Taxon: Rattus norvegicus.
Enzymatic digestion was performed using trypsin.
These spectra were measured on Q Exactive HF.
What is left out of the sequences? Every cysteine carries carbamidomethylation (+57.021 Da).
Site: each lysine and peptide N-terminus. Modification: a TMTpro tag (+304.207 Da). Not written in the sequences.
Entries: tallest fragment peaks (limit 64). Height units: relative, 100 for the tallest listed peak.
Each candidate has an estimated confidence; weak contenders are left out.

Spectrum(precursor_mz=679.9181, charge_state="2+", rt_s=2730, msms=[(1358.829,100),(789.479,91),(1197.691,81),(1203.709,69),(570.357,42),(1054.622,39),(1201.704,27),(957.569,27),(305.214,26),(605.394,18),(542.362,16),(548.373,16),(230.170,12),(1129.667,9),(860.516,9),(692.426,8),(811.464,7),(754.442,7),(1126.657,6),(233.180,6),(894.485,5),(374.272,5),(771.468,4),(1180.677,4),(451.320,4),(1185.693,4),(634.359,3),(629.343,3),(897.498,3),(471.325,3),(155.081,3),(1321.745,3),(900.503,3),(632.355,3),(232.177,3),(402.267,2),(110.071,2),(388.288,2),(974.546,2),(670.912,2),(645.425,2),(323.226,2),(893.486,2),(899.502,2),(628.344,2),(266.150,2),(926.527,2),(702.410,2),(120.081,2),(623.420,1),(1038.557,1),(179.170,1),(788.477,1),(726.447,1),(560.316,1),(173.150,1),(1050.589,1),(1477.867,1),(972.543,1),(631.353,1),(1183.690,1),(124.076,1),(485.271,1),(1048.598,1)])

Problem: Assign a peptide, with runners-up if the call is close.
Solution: {"PPAPSGPK": "99%"}

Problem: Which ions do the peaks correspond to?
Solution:
y1+ 451.320
y2+ 548.373
y3+ 605.394
y4+ 692.426
y5+ 789.479
y6+ 860.516
y7+ 957.569
b1+ 402.267
b3+ 570.357
b5+ 754.442
b6+ 811.464
y5-H2O+ 771.468
a1+ 374.272
a2+ 471.325
a3+ 542.362
a5+ 726.447
parent-H2O++ 670.912
parent+ 1358.829
int PAP 266.150
intact tag 305.214

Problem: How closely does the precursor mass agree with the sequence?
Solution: theoretical_mz=679.9180; error=+0.1 ppm.

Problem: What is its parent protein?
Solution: Protein piccolo (Pclo, Q9JKS6), residues 1077 to 1084.

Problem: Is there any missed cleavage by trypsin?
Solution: No site was missed.

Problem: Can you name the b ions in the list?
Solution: b1, b3, b5 and b6.